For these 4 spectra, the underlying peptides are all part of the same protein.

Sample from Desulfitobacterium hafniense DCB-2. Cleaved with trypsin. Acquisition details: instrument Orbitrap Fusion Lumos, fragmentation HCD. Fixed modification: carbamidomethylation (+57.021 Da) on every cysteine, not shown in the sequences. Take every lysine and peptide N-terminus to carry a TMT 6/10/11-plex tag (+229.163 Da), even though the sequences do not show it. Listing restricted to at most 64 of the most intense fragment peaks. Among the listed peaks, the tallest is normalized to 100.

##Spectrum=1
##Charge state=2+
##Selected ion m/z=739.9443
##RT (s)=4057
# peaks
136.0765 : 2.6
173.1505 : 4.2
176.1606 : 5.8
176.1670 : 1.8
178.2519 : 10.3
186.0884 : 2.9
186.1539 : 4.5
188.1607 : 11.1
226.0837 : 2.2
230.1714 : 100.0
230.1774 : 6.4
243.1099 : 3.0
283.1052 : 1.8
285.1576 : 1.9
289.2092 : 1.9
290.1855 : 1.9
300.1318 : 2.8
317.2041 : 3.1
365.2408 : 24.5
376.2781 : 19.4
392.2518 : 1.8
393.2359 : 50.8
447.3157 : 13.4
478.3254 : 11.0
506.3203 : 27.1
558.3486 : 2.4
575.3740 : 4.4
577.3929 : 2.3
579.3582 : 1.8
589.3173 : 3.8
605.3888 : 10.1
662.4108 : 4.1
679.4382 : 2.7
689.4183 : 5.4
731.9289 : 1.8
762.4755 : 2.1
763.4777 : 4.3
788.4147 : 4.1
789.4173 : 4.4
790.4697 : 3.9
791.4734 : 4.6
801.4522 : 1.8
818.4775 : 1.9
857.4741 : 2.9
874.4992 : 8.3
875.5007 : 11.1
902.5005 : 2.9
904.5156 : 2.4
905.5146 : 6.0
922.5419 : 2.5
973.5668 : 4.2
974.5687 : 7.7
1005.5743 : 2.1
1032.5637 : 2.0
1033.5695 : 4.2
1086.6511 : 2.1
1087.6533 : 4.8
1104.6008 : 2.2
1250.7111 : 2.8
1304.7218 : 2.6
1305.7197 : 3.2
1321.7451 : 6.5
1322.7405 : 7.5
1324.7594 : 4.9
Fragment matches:
y1 +K	376.2781
y2 +A	447.3157
y3 +Q	575.3740
y4 +N	689.4183
y6 +GQ	874.4992
y7 +V	973.5668
y8 +I	1086.6511
b1 +Y	393.2359
b2 +I	506.3203
b3 +V	605.3888
b4 +G	662.4108
b5 +Q	790.4697
b6 +N	904.5156
b7 +Q	1032.5637
y3-NH3	558.3486
y6-NH3	857.4741
a1	365.2408
a2	478.3254
a3	577.3929
a5	762.4755
GQ internal	186.0884
QN internal	243.1099
VGQ internal	285.1576
GQN internal	300.1318
Imm-Y	136.0765
intact tag	230.1714
Peptide call: YIVGQNQAK (0.99)

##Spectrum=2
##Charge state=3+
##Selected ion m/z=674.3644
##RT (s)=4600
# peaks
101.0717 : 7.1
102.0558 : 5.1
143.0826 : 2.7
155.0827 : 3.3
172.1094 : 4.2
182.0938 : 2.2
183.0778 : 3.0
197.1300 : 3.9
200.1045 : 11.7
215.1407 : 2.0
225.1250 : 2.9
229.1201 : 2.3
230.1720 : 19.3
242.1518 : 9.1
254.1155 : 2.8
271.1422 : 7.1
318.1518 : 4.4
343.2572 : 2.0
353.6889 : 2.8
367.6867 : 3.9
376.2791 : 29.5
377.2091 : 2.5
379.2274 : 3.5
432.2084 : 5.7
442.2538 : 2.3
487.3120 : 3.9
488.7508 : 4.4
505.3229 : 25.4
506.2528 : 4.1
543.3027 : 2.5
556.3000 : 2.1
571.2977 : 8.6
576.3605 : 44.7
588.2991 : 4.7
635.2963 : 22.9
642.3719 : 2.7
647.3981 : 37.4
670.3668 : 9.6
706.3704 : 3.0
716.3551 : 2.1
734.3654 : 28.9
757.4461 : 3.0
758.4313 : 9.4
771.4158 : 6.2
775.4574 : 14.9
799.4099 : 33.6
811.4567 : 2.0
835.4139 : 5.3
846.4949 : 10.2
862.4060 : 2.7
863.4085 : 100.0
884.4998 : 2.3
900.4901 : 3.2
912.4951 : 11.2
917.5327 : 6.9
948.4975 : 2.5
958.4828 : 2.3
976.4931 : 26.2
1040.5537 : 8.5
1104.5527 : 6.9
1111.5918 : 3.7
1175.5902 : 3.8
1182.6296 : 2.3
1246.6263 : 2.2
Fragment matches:
y1 +K	376.2791
y2 +E	505.3229
y3 +A	576.3605
y4 +A	647.3981
y5 +Q	775.4574
y6 +A	846.4949
y7 +A	917.5327
b1 +M[Oxidation]	377.2091
b2 +E	506.2528
b3 +E	635.2963
b4 +V	734.3654
b5 +E	863.4085
b6 +I	976.4931
b7 +Q	1104.5527
b8 +A	1175.5902
b9 +A	1246.6263
y2-H2O	487.3120
y5-H2O	757.4461
y5-NH3	758.4313
y5-H2O²⁺	379.2274
b2-CH4SO	442.2538
b3-CH4SO	571.2977
b4-CH4SO	670.3668
b4-H2O	716.3551
b5-CH4SO	799.4099
b6-CH4SO	912.4951
b6-H2O	958.4828
b7-CH4SO	1040.5537
b8-CH4SO	1111.5918
b9-CH4SO	1182.6296
a4	706.3704
a5	835.4139
a6	948.4975
AA internal	143.0826
QA-CO internal	172.1094
QA internal	200.1045
EV internal	229.1201
IQ internal	242.1518
QAA internal	271.1422
Imm-Q	101.0717
Imm-E	102.0558
intact tag	230.1720
Peptide call: M[Oxidation]EEVEIQAAQAAEK (0.99)

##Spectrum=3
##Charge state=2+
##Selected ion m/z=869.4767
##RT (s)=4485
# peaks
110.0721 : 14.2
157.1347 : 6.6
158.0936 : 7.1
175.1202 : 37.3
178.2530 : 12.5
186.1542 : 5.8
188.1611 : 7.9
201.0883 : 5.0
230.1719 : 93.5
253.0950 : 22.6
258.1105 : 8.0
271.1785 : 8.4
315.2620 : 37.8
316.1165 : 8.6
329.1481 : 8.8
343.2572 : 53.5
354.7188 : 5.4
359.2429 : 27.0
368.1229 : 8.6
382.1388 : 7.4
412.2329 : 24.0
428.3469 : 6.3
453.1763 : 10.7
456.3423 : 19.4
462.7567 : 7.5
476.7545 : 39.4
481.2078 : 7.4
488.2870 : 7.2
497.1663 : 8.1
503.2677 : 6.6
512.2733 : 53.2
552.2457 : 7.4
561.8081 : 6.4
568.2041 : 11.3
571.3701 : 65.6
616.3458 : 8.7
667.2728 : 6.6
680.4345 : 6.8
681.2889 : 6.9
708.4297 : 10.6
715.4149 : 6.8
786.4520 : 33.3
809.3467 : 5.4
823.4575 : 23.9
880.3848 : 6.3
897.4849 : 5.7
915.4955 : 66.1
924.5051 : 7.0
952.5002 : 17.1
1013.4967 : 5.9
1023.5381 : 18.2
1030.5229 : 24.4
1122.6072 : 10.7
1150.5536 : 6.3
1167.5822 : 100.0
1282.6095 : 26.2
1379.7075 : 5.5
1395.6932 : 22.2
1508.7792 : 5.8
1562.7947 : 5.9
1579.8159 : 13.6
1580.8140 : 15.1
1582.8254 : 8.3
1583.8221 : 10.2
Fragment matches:
y1 +R	175.1202
y3 +AI	359.2429
y4 +E	488.2870
y5 +Q	616.3458
y6 +V	715.4149
y7 +A	786.4520
y8 +E	915.4955
y9 +D	1030.5229
y10 +H	1167.5822
y11 +D	1282.6095
y12 +I	1395.6932
b1 +L	343.2572
b2 +I	456.3423
b3 +D	571.3701
b4 +H	708.4297
b5 +D	823.4575
b6 +E	952.5002
b6²⁺	476.7545
b7 +A	1023.5381
b7²⁺	512.2733
b8 +V	1122.6072
b8²⁺	561.8081
b10 +QE	1379.7075
y1-NH3	158.0936
y2-NH3	271.1785
y8-H2O	897.4849
y9-NH3	1013.4967
y10-NH3	1150.5536
b7-H2O²⁺	503.2677
a1	315.2620
a2	428.3469
a4	680.4345
a6	924.5051
EA internal	201.0883
DH internal	253.0950
QE internal	258.1105
DEA internal	316.1165
QEA internal	329.1481
DHD internal	368.1229
HDE internal	382.1388
HDEA internal	453.1763
IDHD internal	481.2078
DHDE internal	497.1663
Imm-H	110.0721
intact tag	230.1719
Peptide call: LIDHDEAVQEAIR (0.99)

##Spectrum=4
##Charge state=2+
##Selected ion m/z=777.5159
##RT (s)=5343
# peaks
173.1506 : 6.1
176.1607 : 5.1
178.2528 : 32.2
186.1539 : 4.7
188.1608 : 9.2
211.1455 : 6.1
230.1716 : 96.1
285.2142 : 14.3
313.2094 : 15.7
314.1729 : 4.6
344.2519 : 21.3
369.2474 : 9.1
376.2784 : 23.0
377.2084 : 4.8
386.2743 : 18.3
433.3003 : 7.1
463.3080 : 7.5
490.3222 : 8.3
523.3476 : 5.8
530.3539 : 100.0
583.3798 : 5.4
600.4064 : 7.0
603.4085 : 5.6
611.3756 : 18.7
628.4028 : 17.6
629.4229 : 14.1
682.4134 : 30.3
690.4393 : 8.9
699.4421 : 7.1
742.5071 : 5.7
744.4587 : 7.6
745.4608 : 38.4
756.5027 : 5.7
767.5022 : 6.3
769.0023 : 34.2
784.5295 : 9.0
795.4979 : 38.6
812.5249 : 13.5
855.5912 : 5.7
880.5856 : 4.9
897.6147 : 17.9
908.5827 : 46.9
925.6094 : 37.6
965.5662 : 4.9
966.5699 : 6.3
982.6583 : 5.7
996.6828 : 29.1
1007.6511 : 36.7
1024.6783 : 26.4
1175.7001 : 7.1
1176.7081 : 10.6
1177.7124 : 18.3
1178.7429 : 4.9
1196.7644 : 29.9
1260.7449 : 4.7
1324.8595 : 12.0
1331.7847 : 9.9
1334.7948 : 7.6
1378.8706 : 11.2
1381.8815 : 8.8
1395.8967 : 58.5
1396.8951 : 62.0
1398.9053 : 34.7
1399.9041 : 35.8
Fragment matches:
y1 +K	376.2784
y2 +G	433.3003
y3 +P	530.3539
y4 +V	629.4229
y5 +L	742.5071
y6 +L	855.5912
b1 +R	386.2743
b3 +LE	628.4028
b4 +A	699.4421
b5 +L	812.5249
b6 +L	925.6094
b6²⁺	463.3080
b7 +V	1024.6783
b3-NH3	611.3756
b4-NH3	682.4134
b5-NH3	795.4979
b6-NH3	908.5827
b7-NH3	1007.6511
a3	600.4064
a5	784.5295
a6	897.6147
a7	996.6828
precursor-NH3²⁺	769.0023
LEA internal	314.1729
intact tag	230.1716
Peptide call: RLEALLVPGK (0.99)
Another precursor seems to contribute: M[Oxidation]PLFQSLNK [z=2] - y2 490.3222, y3 603.4085, y4 690.4393, y6 965.5662, y8 1175.7001

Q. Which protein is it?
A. ATP-dependent protease ATPase subunit HslU (hslU, B8FRG8).

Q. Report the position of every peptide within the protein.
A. YIVGQNQAK (16-24), MEEVEIQAAQAAEK (116-129), RLEALLVPGK (130-139), LIDHDEAVQEAIR (247-259).

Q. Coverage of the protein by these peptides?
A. 46 of its 458 residues (10%).